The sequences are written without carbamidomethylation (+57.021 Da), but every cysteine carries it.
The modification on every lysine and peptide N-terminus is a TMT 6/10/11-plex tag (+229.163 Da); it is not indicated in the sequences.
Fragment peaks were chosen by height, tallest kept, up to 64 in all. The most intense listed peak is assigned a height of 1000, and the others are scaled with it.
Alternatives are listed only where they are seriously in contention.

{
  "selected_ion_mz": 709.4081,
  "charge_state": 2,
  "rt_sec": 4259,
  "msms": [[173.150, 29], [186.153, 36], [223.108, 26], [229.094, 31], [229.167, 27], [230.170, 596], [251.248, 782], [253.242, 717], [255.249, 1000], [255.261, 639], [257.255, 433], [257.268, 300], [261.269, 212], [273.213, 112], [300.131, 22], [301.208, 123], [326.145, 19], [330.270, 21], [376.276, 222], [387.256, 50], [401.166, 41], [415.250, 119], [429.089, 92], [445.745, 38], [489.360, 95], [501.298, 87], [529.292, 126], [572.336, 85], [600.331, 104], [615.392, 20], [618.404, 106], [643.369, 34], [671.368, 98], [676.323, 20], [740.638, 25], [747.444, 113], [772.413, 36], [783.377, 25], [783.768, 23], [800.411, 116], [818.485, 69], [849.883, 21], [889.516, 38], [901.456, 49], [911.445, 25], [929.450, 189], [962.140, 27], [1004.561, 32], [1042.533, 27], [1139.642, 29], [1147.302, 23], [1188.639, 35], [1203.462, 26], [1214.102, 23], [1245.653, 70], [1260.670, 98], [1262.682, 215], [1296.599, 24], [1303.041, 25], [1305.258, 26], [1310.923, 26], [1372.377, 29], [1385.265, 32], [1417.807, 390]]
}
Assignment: ANNAAEEIK
Reliability: 0.99
Molecular formula: C55[13C]8H106N14[15N]2O20
Calculated monoisotopic mass: 1416.7978 Da
Mass error: +2.7 ppm
Intensity explained: 37%
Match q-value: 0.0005
Measured neutral mass: 1416.802 Da
Assignments:
- 230.170: whole tag
- 273.213: a_1
- 300.131: int NNA
- 301.208: b_1
- 376.276: y_1
- 387.256: a_2
- 401.166: int AAEE
- 415.250: b_2
- 489.360: y_2
- 501.298: a_3
- 529.292: b_3
- 572.336: a_4
- 600.331: b_4
- 618.404: y_3
- 643.369: a_5
- 671.368: b_5
- 747.444: y_4
- 772.413: a_6
- 783.377: b_6-NH3
- 800.411: b_6
- 818.485: y_5
- 889.516: y_6
- 901.456: a_7
- 911.445: b_7-H2O
- 929.450: b_7
- 1042.533: b_8
- 1417.807: precursor

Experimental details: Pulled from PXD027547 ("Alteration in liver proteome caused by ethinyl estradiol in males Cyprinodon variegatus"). Origin (species): Cyprinodon variegatus. Sample details: run type: fraction series; material: liver; sex: male; TMT mix: 5 ethinyl estradiol 100 ng/L pools and 5 solvent control (DMSO) pools; time: 7 days exposure. Cleaved with trypsin. These spectra were measured on LTQ Orbitrap Elite.